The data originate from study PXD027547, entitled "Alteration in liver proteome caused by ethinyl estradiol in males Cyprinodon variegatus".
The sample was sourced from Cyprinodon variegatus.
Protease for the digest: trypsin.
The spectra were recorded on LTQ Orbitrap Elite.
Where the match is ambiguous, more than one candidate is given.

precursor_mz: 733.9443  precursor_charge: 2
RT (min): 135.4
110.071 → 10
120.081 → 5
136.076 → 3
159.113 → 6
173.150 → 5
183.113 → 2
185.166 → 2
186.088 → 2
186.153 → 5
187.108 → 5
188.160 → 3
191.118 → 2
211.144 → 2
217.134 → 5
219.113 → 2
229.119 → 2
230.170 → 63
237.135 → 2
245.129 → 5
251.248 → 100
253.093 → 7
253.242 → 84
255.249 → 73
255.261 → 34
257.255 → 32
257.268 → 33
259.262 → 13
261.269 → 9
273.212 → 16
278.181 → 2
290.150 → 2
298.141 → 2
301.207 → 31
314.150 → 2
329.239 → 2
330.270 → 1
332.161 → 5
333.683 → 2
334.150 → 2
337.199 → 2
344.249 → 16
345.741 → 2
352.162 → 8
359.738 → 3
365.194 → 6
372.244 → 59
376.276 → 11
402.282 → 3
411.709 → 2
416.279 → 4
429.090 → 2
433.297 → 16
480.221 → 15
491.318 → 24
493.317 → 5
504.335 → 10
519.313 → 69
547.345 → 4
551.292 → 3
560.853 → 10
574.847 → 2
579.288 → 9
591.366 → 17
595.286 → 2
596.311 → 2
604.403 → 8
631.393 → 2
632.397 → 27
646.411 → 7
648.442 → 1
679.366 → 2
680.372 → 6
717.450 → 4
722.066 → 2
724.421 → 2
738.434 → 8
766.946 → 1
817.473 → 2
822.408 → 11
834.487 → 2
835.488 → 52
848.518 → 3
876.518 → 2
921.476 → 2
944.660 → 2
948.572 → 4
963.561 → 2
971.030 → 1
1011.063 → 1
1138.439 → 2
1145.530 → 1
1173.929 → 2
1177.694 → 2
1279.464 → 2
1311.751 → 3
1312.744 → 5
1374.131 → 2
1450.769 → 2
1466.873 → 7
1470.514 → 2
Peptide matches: {"[+229.1629]-AAFLPFSAGK[+229.1629]": "65%", "[+229.1629]-AAFIPFSAGK[+229.1629]": "30%"}
The sequence fits with Ile and with Leu.
Precursor neutral mass: 1465.874 Da
Assigned peaks, taking the likeliest candidate:
376.276,y(1)
433.297,y(2)
504.335,y(3)
591.366,y(4)
738.434,y(5)
835.488,y(6)
948.572,y(7)
301.207,b(1)
372.244,b(2)
519.313,b(3)
632.397,b(4)
876.518,b(6)
817.473,y(6)-H2O
273.212,a(1)
344.249,a(2)
491.318,a(3)
604.403,a(4)
848.518,a(6)
1466.873,prec
314.150,int PFS-H2O
332.161,int PFS
120.081,immonium F
230.170,tag ion